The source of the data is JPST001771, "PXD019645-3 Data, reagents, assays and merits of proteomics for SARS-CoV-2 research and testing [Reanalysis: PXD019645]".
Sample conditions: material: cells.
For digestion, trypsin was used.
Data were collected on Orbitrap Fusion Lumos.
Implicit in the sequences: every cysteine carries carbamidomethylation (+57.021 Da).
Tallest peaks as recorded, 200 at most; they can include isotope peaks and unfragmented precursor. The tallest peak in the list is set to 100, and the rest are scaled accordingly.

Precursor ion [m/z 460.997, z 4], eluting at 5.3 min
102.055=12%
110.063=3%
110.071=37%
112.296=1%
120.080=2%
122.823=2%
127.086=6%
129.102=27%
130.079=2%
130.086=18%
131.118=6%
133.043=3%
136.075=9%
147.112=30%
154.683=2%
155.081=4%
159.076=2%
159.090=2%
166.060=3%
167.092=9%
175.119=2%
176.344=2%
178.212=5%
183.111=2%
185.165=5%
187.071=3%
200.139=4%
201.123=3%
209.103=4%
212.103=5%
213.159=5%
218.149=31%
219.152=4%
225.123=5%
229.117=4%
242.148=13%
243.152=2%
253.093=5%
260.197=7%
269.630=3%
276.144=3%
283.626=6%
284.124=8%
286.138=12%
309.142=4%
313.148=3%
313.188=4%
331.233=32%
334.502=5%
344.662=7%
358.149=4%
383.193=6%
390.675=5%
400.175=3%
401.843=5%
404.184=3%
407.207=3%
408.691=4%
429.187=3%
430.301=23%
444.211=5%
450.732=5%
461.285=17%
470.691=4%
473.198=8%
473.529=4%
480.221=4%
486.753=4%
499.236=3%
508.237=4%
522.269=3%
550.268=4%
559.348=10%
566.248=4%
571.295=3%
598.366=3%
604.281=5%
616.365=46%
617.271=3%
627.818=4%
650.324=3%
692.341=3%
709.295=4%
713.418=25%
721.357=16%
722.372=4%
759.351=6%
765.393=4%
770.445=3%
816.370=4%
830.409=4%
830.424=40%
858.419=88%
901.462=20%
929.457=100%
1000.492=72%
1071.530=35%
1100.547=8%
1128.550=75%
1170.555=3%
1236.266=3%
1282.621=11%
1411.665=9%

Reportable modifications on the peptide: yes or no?
Modifications to report: none.

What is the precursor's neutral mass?
From (m/z − 1.00728) × 4 we get 1839.959 Da.

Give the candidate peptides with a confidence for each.
LQAHEAAHAAAGPGEVLAK
Conf.: firm

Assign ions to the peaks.
immonium E at 102.055; immonium H at 110.071; internal-GP-CO at 127.086; y1-H2O at 129.102; y1-NH3 at 130.086; y1 at 147.112; internal-GP at 155.081; internal-GE-CO at 159.076; internal-VL-CO at 185.165; internal-GE at 187.071; y2-H2O at 200.139; y2-NH3 at 201.123; internal-AH at 209.103; internal-GPG at 212.103; internal-VL at 213.159; y2 at 218.149; y2 13C at 219.152; b2-NH3 at 225.123; internal-EV at 229.117; b2 at 242.148; b2 13C at 243.152; internal-PGE at 284.124; internal-GEV at 286.138; b3 at 313.188; y3 at 331.233; internal-PGEV at 383.193; y4 at 430.301; y5 at 559.348; y6 at 616.365; b6 at 650.324; y7 at 713.418; b7 at 721.357; y8 at 770.445; a8 at 830.424; b8 at 858.419; a9 at 901.462; b9 at 929.457; b10 at 1000.492; b11 at 1071.530; b12 at 1128.550; b14 at 1282.621; b15 at 1411.665

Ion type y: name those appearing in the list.
y1, y2, y3, y4, y5, y6, y7 and y8.

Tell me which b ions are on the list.
b2, b3, b6, b7, b8, b9, b10, b11, b12, b14 and b15.

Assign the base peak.
The peak at m/z 929.457 is the ion b9, which here means the first 9 residues (LQAHEAAHA), charge 1+.

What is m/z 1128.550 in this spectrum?
The ion b12 accounts for m/z 1128.550: the first 12 residues (LQAHEAAHAAAG), charge 1+.